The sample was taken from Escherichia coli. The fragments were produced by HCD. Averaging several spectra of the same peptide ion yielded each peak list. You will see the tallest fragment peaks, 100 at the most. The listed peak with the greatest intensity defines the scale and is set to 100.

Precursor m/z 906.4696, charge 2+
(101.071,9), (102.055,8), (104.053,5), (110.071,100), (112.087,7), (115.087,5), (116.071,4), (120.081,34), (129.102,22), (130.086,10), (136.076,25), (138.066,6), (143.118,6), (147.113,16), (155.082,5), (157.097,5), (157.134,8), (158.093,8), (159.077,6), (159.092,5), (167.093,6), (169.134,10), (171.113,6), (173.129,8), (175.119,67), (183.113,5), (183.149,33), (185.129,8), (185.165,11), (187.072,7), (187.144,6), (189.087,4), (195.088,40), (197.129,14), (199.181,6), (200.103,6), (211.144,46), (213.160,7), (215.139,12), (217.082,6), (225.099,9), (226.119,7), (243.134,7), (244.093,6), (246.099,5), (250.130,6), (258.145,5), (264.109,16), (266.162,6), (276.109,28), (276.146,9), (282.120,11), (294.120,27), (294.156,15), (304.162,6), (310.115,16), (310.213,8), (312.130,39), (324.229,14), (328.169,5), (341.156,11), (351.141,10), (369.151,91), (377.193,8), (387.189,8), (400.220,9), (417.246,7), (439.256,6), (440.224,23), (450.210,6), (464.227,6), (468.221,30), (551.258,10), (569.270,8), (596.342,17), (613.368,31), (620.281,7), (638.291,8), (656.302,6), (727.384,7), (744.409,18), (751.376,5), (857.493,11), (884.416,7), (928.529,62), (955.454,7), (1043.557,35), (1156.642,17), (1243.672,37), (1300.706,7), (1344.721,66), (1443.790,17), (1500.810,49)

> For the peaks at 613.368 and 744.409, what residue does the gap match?
The spacing comes out at 131.041. That corresponds to methionine (M), residue mass 131.040.

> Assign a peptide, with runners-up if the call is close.
SSHGVTSIDAIMPVLER
Match probability: 99%

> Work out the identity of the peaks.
{"Imm-E": 102.06, "Imm-M": 104.05, "Imm-H": 110.07, "Imm-R-NH3": 112.09, "GV-CO internal": 129.10, "GV internal": 157.10, "AI-CO internal": 157.13, "y1-NH3": 158.09, "DA-CO internal": 159.08, "HG-CO internal": 167.09, "PV-CO internal": 169.13, "y1": 175.12, "AI internal": 185.13, "VL-CO internal": 185.17, "DA internal": 187.07, "TS internal": 189.09, "HG internal": 195.09, "PV internal": 197.13, "VL internal": 213.16, "LE-CO internal": 215.14, "SH internal": 225.10, "LE internal": 243.13, "GVT internal": 258.15, "SHG-H2O internal": 264.11, "SHG internal": 282.12, "b3-H2O": 294.12, "HGV internal": 294.16, "y2": 304.16, "PVL internal": 310.21, "b3": 312.13, "MPV internal": 328.17, "a4": 341.16, "b4-H2O": 351.14, "b4": 369.15, "SIDA internal": 387.19, "y3-NH3": 400.22, "y3": 417.25, "PVLE internal": 439.26, "a5": 440.22, "b5-H2O": 450.21, "b5": 468.22, "b6-H2O": 551.26, "b6": 569.27, "y5-NH3": 596.34, "y5": 613.37, "b7-H2O": 638.29, "b7": 656.30, "y6-NH3": 727.38, "y6": 744.41, "b8-H2O": 751.38, "y7": 857.49, "b9": 884.42, "y8": 928.53, "b10": 955.45, "y9": 1043.56, "y10": 1156.64, "y11": 1243.67, "y12": 1344.72, "y13": 1443.79, "y14": 1500.81}

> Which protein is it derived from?
Dihydroorotase (pyrC, P05020), residues 113 to 129.

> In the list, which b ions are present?
b3, b4, b5, b6, b7, b9 and b10.

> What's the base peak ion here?
The peak at m/z 110.071 belongs to Imm-H, i.e. the immonium ion of histidine.

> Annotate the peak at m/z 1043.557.
What appears at m/z 1043.557 is y9, namely the last 9 residues (DAIMPVLER), charge 1+.